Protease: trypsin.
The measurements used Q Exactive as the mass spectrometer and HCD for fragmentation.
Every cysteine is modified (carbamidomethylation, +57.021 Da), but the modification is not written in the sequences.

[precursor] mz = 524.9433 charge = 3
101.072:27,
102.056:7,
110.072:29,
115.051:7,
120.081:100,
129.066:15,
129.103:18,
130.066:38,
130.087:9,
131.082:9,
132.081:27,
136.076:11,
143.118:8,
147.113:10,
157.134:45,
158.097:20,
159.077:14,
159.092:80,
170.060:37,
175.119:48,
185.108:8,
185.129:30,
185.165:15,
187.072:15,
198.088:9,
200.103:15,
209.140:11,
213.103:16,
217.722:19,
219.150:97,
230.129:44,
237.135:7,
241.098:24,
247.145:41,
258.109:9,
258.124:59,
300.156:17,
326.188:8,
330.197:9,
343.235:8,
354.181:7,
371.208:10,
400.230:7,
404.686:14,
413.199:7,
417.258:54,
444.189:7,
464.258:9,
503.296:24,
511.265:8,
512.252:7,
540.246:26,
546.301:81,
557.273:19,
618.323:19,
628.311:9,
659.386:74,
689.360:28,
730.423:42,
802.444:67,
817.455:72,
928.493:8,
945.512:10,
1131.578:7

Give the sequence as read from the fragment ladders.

Since the precursor at m/z 524.9433 has charge 3+, its neutral mass is 1571.808 Da.

Beginning at water plus a proton (19.018), read the y ions from the C-terminus:
y1 175.119: +156.101 = R
y ion 417.258: +242.139 = tentatively E + L/I, or K + N, order unknown
y ion 546.301: +129.043 = E
y ion 659.386: +113.085 = L/I
y ion 730.423: +71.037 = A
y ion 817.455: +87.032 = S
y ion 945.512: +128.057 = Q
y ion 1131.578: +186.066 = tentatively W, or A + D, or E + G, order unknown
Mass difference, last y ion to MH+: 441.24 = a gap that this step does not resolve

b series (read from the N-terminus; start 1.007, a proton):
b2 258.124: +257.117 = tentatively A + W, or E + Q, order unknown
b3 371.208: +113.084 = L/I
b ion 557.273: +186.065 = tentatively W, or A + D, or E + G, order unknown
b ion 628.311: +71.038 = A

b 371.208 plus y 1131.578 differs from the neutral mass plus two protons by 71.04 = A
b 557.273 plus y 1131.578 differs from the neutral mass plus two protons by 115.03 = D

That gives <gap 257.117>LADAQSALE<gap 242.139>R; these steps do not settle the rest. I and L are not distinguished.

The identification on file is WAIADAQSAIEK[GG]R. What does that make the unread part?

257.117: WA, 257.116 by calculation
242.139: K[GG], 242.138 by calculation
Peptide mass: 1571.806 Da (calculated).

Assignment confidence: 99%
Peak identities: 546.301 [y3], 159.092 [W immonium], 659.386 [y4], 817.455 [y6], 258.124 [b2], 417.258 [y2], 175.119 [y1], 230.129 [a2], 730.423 [y5], 101.072 [Q immonium], 557.273 [b5], 300.156 [int IAD], 371.208 [b3], 945.512 [y7], 628.311 [b6], 464.258 [y7-H2O 2+], 330.197 [y4 2+], 258.109 [int ADA], 928.493 [y7-NH3], 102.056 [E immonium], 1131.578 [y9], 400.230 [y2-NH3]